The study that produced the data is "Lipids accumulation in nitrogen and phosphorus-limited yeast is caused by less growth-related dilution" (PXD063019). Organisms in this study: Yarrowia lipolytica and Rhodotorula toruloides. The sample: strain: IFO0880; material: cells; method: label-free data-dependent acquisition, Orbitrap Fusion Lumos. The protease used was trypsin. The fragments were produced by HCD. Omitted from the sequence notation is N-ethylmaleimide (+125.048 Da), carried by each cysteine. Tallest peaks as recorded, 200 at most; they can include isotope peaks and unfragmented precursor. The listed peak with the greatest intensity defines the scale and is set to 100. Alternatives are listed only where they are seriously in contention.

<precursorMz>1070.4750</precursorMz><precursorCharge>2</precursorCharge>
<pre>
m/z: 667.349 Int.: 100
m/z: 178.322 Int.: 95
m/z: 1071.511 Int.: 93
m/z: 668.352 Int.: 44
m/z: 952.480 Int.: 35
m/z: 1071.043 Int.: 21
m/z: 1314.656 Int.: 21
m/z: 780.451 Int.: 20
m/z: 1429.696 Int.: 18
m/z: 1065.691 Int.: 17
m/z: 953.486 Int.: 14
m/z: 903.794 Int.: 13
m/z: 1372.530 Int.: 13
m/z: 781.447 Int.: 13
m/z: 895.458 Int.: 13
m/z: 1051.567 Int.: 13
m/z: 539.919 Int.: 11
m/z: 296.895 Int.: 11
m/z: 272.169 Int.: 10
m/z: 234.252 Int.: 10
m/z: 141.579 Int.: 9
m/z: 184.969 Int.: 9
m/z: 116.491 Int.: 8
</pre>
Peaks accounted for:
272.169 y2 +PR
667.349 y6
895.458 y8 +DL
952.480 y9 +G
1051.567 y10 +V
668.352 y6 isotope
953.486 y9 isotope
Peptide candidates:
1. SSESASYDDFVGDLPPNSPR	fairly high
Calculated monoisotopic mass: 2138.9393 Da
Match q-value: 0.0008
Observed mass: 2138.935 Da
Residues the ladder does not order: S1-F10, D13-L14, P15-S18, P19-R20